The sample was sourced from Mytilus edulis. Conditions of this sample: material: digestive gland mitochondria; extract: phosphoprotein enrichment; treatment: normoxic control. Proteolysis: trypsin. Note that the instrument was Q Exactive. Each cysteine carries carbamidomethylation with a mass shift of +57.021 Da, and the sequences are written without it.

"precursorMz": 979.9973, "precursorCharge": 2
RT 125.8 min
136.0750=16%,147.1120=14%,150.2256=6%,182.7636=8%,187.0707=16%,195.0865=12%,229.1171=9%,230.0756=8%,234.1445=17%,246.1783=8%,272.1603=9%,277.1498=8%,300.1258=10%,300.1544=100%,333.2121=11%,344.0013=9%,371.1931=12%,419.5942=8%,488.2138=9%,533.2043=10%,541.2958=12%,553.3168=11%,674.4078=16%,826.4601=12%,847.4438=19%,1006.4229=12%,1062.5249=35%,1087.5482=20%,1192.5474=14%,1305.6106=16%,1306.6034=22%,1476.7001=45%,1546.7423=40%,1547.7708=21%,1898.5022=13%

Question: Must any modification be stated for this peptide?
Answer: No modifications to list.

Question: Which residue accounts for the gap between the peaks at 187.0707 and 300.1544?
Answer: The gap equals 113.0837 and corresponds to leucine or isoleucine (L/I), which has a residue mass of 113.0841.

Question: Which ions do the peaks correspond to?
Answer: 147.1120 y1 | 187.0707 b2 | 229.1171 int(DL) | 234.1445 y2 | 272.1603 a3 | 300.1544 b3 | 333.2121 y3 | 541.2958 b6 | 674.4078 y6 | 1062.5249 y10 | 1305.6106 y12 | 1306.6034 y12 isotope | 1546.7423 y15

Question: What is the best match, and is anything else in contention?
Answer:
#1 DAIIAGLNETDGDLDLVSK - 0.99